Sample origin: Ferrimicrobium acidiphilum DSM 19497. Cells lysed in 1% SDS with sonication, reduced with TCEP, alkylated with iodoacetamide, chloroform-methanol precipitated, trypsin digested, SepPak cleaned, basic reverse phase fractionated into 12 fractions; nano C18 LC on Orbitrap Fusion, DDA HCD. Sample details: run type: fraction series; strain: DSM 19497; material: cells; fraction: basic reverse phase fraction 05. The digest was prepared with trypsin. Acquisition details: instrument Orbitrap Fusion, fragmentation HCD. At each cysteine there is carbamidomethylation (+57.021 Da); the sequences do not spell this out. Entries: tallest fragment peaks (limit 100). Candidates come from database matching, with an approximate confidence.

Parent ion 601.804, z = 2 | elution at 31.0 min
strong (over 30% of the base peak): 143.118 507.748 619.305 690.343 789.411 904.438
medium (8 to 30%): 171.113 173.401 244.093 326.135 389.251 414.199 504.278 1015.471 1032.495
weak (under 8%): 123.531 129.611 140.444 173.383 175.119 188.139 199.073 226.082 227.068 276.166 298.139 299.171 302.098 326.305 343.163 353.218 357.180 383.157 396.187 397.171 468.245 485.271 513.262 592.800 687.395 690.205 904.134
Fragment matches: 143.118 -> a2 | 171.113 -> b2 | 175.119 -> y1 | 244.093 -> int. QD | 276.166 -> y2 | 299.171 -> b3 | 302.098 -> int. ADD | 343.163 -> int. QDV | 357.180 -> int. LQD | 389.251 -> y3 | 396.187 -> b4-H2O | 397.171 -> b4-NH3 | 414.199 -> b4 | 485.271 -> a5 | 504.278 -> y4 | 507.748 -> y9-H2O(2+) | 513.262 -> b5 | 592.800 -> p-H2O(2+) | 619.305 -> y5 | 690.343 -> y6 | 789.411 -> y7 | 904.438 -> y8 | 1015.471 -> y9-NH3 | 1032.495 -> y9
Call: GLQDVADDITR
How sure: high
Monoisotopic mass: 1201.5939 Da
Intensity explained: 89%
Protein: Isocitrate dehydrogenase [NADP] (icd2, A0A0D8FUQ2)
Protein positions: 350-360
Organism: Ferrimicrobium acidiphilum